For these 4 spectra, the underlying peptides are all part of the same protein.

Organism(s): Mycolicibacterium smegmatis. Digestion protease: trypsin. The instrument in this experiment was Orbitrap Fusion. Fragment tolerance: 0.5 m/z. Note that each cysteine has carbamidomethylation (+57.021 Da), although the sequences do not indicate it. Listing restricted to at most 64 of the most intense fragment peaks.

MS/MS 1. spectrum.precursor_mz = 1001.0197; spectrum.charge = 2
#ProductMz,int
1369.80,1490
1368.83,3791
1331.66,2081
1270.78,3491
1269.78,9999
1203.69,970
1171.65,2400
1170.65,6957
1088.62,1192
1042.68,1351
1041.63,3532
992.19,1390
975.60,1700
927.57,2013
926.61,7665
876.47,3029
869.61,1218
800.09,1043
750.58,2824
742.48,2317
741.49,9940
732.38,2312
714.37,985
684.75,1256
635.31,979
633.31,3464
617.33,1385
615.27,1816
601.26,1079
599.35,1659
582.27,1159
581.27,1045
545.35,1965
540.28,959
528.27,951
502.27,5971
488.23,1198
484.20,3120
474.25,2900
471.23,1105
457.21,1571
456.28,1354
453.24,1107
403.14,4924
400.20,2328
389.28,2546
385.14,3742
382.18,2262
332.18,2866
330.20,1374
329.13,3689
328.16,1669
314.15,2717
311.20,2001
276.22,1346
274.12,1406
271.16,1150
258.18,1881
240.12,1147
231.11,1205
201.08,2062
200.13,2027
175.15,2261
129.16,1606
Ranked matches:
#1 ESDAVMVVEDGKPVGVLTR	secure, 99%
Peaks accounted for:
175.15	y1
258.18	y2-H2O
276.22	y2
314.15	b3-H2O
332.18	b3
385.14	b4-H2O
389.28	y3
403.14	b4
471.23	y4-NH3
474.25	a5
484.20	b5-H2O
488.23	y4
502.27	b5
528.27	y5-NH3
545.35	y5
615.27	b6-H2O
633.31	b6
635.31	y12^2
714.37	b7-H2O
732.38	b7
741.49	y7
742.48	y7 M+1
750.58	y14^2
800.09	y15^2
869.61	y8
926.61	y9
927.57	y9 M+1
992.19	prec-H2O^2
1041.63	y10
1042.68	y10 M+1
1170.65	y11
1171.65	y11 M+1
1269.78	y12
1270.78	y12 M+1
1368.83	y13
1369.80	y13 M+1

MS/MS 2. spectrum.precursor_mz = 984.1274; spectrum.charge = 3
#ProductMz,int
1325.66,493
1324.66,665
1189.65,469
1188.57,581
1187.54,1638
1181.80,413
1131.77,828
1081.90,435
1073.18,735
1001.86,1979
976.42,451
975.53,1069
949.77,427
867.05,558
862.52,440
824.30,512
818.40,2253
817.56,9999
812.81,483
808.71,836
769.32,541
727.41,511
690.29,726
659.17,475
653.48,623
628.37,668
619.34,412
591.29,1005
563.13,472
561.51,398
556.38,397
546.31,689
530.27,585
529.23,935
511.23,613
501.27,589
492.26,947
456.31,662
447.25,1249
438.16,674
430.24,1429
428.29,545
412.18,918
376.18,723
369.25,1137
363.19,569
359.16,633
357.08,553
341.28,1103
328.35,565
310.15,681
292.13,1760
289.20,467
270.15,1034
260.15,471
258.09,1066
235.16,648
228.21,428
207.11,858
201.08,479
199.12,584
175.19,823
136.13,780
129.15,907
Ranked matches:
#1 AYGAEVVVCPTAVPPDHPDSYYSVSNR	secure, 99%
Peaks accounted for:
136.13	Imm-Y
175.19	y1
207.11	a2
235.16	b2
289.20	y2
292.13	b3
359.16	y3-NH3
363.19	b4
376.18	y3
492.26	b5
591.29	b6
690.29	b7
808.71	y14-H2O^2 or y14-NH3^2
817.56	y14^2
867.05	y15^2
975.53	y8
976.42	y8 M+1
1001.86	y18^2
1187.54	y10
1188.57	y10 M+1
1324.66	y11
1325.66	y11 M+1

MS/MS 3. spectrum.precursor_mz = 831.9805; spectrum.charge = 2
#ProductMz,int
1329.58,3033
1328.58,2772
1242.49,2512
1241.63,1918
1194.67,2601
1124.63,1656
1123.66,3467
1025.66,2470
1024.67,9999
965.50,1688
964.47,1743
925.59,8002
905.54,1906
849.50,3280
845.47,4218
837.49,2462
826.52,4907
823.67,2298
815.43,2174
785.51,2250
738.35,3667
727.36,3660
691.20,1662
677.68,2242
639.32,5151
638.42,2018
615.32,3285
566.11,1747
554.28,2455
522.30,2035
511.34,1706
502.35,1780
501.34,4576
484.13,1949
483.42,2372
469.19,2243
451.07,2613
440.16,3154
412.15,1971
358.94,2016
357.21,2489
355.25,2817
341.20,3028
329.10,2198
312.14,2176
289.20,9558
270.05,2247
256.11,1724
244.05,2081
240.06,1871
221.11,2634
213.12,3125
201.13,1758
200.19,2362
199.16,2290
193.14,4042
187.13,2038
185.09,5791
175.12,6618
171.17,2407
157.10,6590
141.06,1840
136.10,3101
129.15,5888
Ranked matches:
#1 KAGPDAVVVVLLPDGGR	secure, 99%
Peaks accounted for:
157.10	y1-H2O
175.12	y1
200.19	b2
240.06	b3-NH3
289.20	y3
469.19	b5
501.34	y5
502.35	y5 M+1
522.30	b6-H2O
639.32	b7
727.36	y7
738.35	b8
826.52	y8
837.49	b9
925.59	y9
1024.67	y10
1025.66	y10 M+1
1123.66	y11
1124.63	y11 M+1
1194.67	y12

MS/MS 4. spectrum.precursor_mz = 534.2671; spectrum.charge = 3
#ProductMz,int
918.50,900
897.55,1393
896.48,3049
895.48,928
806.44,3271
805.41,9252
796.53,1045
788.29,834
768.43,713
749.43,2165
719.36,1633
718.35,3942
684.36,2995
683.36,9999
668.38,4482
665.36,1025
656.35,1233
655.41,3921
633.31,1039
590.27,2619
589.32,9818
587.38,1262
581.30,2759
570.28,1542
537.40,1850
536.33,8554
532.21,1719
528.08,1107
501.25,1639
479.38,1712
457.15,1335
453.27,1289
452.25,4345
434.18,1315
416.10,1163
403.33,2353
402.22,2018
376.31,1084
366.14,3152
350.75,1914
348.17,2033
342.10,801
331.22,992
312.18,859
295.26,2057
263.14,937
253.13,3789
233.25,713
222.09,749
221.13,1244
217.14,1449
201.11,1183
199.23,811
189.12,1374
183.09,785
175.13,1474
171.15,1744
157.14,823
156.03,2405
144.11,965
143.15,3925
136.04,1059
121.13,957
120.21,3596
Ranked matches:
#1 HDLLGFLSEGGYRH	secure, 99%
Peaks accounted for:
120.21	Imm-F
136.04	Imm-Y
156.03	y1
253.13	b2
295.26	y5^2 or y2-NH3
312.18	y2
348.17	b3-H2O
366.14	b3
403.33	y7^2
479.38	b4
532.21	y4
536.33	b5
537.40	b5 M+1
589.32	y5
590.27	y5 M+1
655.41	a6
665.36	b6-H2O
683.36	b6
684.36	b6 M+1
718.35	y6
719.36	y6 M+1
768.43	a7
796.53	b7
805.41	y7
806.44	y7 M+1
918.50	y8

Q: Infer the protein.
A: Cystathionine beta-synthase (MSMEG_5270, A0R2X8).

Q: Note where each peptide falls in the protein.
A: AYGAEVVVCPTAVPPDHPDSYYSVSNR (108-134), KAGPDAVVVVLLPDGGR (283-299), ESDAVMVVEDGKPVGVLTR (431-449), HDLLGFLSEGGYRH (450-463).

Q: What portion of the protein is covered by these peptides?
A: Of 463 residues, they cover 77 (17%).